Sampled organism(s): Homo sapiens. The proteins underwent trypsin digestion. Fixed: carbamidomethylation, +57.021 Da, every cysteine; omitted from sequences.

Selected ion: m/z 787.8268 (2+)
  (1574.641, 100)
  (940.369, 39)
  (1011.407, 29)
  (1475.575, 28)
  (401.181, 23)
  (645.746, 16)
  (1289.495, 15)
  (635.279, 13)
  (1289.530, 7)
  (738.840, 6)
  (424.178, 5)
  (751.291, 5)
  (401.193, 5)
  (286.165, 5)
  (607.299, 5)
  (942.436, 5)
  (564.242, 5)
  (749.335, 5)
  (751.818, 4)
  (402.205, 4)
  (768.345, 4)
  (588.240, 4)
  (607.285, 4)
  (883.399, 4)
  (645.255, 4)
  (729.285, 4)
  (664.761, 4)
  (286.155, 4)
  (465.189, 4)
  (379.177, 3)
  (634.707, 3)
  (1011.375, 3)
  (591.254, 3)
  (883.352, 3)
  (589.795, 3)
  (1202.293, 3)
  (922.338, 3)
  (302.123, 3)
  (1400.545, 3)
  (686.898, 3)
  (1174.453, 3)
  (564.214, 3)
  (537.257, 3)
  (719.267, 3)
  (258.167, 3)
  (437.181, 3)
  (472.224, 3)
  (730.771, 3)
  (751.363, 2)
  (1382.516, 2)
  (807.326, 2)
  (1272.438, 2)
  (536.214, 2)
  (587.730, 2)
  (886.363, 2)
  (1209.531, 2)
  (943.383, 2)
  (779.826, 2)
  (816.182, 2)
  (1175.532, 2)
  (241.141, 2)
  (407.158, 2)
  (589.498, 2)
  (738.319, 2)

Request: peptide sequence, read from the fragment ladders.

For the precursor at m/z 787.8268 in charge state 2+, the neutral mass is 1573.639 Da.

We read the y series from the C-terminus, starting from water plus a proton (19.018):
y? 883.352: +864.334 = a gap, not read here
y? 940.369: +57.017 = G
y? 1011.407: +71.038 = A
y? 1174.453: +163.046 = Y
y? 1289.495: +115.042 = D
y? 1475.575: +186.080 = W
End of the y ladder to MH+: 99.07 = V

We read the b series from the N-terminus, starting from a proton (1.007):
b2 286.155: +285.148 = a gap consistent with E + R, or V + W
b3 401.181: +115.026 = D
b4 564.242: +163.061 = Y
b5 635.279: +71.037 = A
b7 807.326: +172.047 = a gap consistent with D + G
b? 1400.545: +593.219 = a gap, not read here
How far from the last b ion to MH+ minus water? 156.09 = R

From b 807.326, y 883.352 and the neutral mass: 115.02 = D

Combined: VWDYAGD[gap 593.219]R. These steps give only the mass of each gap.

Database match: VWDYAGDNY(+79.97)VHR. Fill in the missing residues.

NY(+79.97)VH weighs 593.200, for the gap of 593.219.
Peptide mass: 1573.635 Da (calculated).

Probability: 99%
Matched peaks:
286.155 b2
401.181 b3
407.158 int(DYAG)
536.214 int(WDYA)
564.242 b4
587.730 y9++
607.285 a5
635.279 b5
645.255 y10++
729.285 y11-H2O++
738.840 p-H3PO4++
751.291 y5-NH3
807.326 b7
883.352 y6
940.369 y7
1011.407 y8
1174.453 y9
1289.495 y10
1382.516 b11-H2O
1400.545 b11
1475.575 y11
1574.641 p